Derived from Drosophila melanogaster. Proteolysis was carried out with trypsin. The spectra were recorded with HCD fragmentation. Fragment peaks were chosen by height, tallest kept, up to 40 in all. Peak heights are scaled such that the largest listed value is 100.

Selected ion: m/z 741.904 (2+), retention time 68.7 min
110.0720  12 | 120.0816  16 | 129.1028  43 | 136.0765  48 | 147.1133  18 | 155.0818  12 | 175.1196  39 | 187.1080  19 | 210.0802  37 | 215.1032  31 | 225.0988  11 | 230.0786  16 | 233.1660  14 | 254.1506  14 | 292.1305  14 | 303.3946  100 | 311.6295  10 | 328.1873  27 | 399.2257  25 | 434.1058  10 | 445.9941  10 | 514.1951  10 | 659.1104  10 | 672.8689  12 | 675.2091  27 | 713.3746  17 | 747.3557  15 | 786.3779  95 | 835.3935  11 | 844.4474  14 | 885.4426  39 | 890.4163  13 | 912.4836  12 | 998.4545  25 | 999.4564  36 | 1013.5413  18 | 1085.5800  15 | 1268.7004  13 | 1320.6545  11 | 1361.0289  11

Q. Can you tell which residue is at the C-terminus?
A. Arginine (R).

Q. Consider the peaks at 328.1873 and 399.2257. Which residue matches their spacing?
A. The spacing comes out at 71.0384. That corresponds to alanine (A), residue mass 71.0371.

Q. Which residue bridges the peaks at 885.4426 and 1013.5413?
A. The peaks are 128.0987 apart, matching lysine (K) with residue mass 128.0950.

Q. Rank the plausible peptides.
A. DVLAAKVPQEQER, probability 0.99

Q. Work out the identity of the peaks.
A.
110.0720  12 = n/a | 120.0816  16 = n/a | 129.1028  43 = n/a | 136.0765  48 = n/a | 147.1133  18 = n/a | 155.0818  12 = n/a | 175.1196  39 = y1 | 187.1080  19 = a2 | 210.0802  37 = n/a | 215.1032  31 = b2 | 225.0988  11 = n/a | 230.0786  16 = n/a | 233.1660  14 = n/a | 254.1506  14 = n/a | 292.1305  14 = n/a | 303.3946  100 = n/a | 311.6295  10 = n/a | 328.1873  27 = b3 | 399.2257  25 = b4 | 434.1058  10 = n/a | 445.9941  10 = n/a | 514.1951  10 = n/a | 659.1104  10 = n/a | 672.8689  12 = n/a | 675.2091  27 = n/a | 713.3746  17 = n/a | 747.3557  15 = n/a | 786.3779  95 = y6 | 835.3935  11 = n/a | 844.4474  14 = n/a | 885.4426  39 = y7 | 890.4163  13 = n/a | 912.4836  12 = n/a | 998.4545  25 = n/a | 999.4564  36 = n/a | 1013.5413  18 = y8 | 1085.5800  15 = n/a | 1268.7004  13 = y11 | 1320.6545  11 = n/a | 1361.0289  11 = n/a

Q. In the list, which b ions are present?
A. b2, b3 and b4.

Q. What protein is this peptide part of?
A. Probable citrate synthase, mitochondrial (Cs1, Q9W401), residues 36 to 48; number of other genes with the same peptide: 1.

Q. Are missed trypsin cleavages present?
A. 1 found, after K6.